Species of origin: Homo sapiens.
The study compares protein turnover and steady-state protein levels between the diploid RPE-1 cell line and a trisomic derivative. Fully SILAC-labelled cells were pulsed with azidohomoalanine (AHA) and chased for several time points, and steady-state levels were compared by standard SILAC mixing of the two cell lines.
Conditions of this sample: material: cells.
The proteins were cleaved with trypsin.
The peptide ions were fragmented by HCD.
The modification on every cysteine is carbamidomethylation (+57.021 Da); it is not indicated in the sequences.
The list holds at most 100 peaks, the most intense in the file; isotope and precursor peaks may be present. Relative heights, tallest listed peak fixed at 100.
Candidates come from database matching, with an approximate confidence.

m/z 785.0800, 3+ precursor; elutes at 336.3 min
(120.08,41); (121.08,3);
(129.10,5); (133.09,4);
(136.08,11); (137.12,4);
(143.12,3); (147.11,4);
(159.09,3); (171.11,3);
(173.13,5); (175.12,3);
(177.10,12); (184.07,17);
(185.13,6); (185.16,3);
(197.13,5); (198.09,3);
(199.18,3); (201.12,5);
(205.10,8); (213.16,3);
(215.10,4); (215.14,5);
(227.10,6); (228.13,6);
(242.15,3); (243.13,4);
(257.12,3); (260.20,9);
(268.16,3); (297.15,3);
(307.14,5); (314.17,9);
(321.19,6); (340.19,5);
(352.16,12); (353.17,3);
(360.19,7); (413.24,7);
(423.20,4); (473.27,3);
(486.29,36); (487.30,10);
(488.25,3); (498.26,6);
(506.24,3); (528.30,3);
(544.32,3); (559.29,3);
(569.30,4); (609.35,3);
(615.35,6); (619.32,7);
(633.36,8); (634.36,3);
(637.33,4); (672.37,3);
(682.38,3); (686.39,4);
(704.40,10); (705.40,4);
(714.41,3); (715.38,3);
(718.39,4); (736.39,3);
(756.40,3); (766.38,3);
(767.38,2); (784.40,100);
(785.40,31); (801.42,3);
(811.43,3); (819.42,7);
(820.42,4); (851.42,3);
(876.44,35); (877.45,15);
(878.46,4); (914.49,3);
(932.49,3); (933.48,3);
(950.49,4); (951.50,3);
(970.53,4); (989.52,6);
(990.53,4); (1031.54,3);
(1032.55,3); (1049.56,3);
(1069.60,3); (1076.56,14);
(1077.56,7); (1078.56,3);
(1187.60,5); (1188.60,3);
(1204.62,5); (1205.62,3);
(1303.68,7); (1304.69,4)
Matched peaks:
147.11  y(1) +K
260.20  y(2) +L
486.29  y(4) +PE
633.36  y(5) +F
704.40  y(6) +A
819.42  y(7) +D
876.44  y(8) +G
989.52  y(9) +L
1076.56  y(10) +S
1204.62  y(11) +Q
1303.68  y(12) +V
205.10  b(2) +GF
352.16  b(3) +F
423.20  b(4) +A
637.33  b(6) +TL
736.39  b(7) +V
851.42  b(8) +D
950.49  b(9) +V
1049.56  b(10) +V
129.10  y(1)-18
615.35  y(5)-18
686.39  y(6)-18
801.42  y(7)-18
1187.60  y(11)-17
506.24  b(5)-18
619.32  b(6)-18
718.39  b(7)-18
932.49  b(9)-18
1031.54  b(10)-18
177.10  a(2)
143.12  internal LG-28
171.11  internal LG
173.13  internal SL-28
185.16  internal LV-28
197.13  internal TL-18
201.12  internal SL
213.16  internal LV
215.10  internal VD
215.14  internal TL
227.10  internal PE
228.13  internal VQ
243.13  internal EL
314.17  internal VDV
340.19  internal PEL
413.24  internal VDVV
120.08  immonium F
121.08  immonium F M+1
353.17  b(3) M+1
487.30  y(4) M+1
634.36  y(5) M+1
705.40  y(6) M+1
820.42  y(7) M+1
877.45  y(8) M+1
878.46  y(8) M+2
933.48  b(9)-18 M+1
951.50  b(9) M+1
990.53  y(9) M+1
1032.55  b(10)-18 M+1
1077.56  y(10) M+1
1078.56  y(10) M+2
1188.60  y(11)-17 M+1
1205.62  y(11) M+1
1304.69  y(12) M+1
Peptide matches:
1. GFFATLVDVVVQSLGDAFPELK via the M+1 peak | 90%
PTMs: none
Calculated monoisotopic mass: 2351.2413 Da
Precursor neutral mass: 2352.218 Da (M+1 peak)